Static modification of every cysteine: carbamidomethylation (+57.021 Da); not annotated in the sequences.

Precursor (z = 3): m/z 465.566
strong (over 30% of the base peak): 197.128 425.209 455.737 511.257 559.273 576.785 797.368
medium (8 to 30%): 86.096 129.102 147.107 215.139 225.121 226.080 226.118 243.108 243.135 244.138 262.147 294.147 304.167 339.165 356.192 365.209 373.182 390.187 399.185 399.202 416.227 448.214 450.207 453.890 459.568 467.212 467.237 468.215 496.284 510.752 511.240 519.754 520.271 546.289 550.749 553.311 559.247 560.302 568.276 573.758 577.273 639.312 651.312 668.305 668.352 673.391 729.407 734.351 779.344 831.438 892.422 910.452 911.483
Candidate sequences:
  ELNQLEDKYDK | near certain
Matched intensity: 42%; Cleavages seen: 5 of 10; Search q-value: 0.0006; Neutral mass: 1393.676 Da; Stretches of unproven order: E1-L2, E6-K8, Y9-K11
Assignments: 86.096 is L/I immonium | 129.102 is y1-H2O | 215.139 is a2 | 225.121 is b2-H2O | 243.135 is b2 | 339.165 is b3-H2O | 356.192 is internal LNQ | 390.187 is y6-H2O++ | 399.185 is y6++ | 425.209 is y3 | 455.737 is y7++ | 459.568 is prec-H2O+++ | 468.215 is b4-NH3 | 510.752 is y8-H2O++ | 511.240 is y8-NH3++ | 519.754 is y8++ | 568.276 is y9-NH3++ | 576.785 is y9++ | 779.344 is y6-H2O | 797.368 is y6 | 910.452 is y7

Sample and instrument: Material from Homo sapiens was analysed. Tryptic digest of 4 µg cell lysate injected directly on a 2 m, 100 µm i.d. monolithic silica C18 capillary column; 8 h gradient at 500 nL/min; TripleTOF 5600; UniProt search, 1% FDR. The sample was digested using trypsin. Spectra were acquired on TripleTOF 5600.